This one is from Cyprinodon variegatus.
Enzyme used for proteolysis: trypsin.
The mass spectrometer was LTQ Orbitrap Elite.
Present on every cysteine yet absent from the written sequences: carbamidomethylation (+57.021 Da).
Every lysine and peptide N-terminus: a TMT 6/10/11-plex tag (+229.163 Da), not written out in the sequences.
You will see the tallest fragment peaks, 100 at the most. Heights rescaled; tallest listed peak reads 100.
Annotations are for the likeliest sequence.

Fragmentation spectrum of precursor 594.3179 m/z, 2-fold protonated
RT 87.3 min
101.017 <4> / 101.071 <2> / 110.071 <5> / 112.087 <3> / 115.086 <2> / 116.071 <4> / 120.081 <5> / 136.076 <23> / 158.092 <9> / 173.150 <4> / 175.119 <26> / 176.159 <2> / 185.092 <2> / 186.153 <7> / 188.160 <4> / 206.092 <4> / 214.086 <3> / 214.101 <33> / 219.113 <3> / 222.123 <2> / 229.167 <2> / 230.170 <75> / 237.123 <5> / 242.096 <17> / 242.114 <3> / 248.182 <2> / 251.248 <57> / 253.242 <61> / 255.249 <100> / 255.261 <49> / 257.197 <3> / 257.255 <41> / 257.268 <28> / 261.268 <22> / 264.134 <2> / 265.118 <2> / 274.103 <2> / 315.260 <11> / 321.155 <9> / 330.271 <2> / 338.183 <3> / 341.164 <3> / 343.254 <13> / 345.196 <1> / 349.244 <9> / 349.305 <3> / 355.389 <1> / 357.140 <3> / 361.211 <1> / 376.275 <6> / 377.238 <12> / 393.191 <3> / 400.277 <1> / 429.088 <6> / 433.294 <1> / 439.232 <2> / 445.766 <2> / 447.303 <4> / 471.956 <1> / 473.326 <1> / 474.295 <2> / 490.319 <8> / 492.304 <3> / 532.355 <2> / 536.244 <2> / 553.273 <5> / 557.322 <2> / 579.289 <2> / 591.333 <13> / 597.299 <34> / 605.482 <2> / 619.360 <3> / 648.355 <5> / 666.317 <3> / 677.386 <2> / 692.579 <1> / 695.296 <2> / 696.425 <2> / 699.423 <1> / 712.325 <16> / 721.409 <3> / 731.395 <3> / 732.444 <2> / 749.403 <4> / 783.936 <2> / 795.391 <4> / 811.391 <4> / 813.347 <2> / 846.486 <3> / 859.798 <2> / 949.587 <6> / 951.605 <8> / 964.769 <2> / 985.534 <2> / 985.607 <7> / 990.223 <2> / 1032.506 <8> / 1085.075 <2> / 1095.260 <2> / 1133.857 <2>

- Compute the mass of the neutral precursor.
  1186.621 Da, the result of (m/z minus 1.00728) times 2.

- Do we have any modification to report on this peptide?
  Yes, list deamidation on N3.

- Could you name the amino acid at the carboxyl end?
  It is arginine (R).

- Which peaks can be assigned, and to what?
  112.087 = Imm-R-NH3, 120.081 = Imm-F, 136.076 = Imm-Y, 158.092 = y1-NH3, 175.119 = y1, 230.170 = tag ion, 274.103 = internal N[Deamidated]GT, 321.155 = y2-NH3, 338.183 = y2, 349.244 = a1, 377.238 = b1, 439.232 = y3, 579.289 = y5-H2O, 591.333 = b3, 597.299 = y5, 648.355 = b4, 695.296 = y6-NH3, 712.325 = y6, 721.409 = a5, 731.395 = b5-H2O, 749.403 = b5, 811.391 = y7

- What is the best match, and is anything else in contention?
  FVN[Deamidated]GTTYR
Confidence: 0.99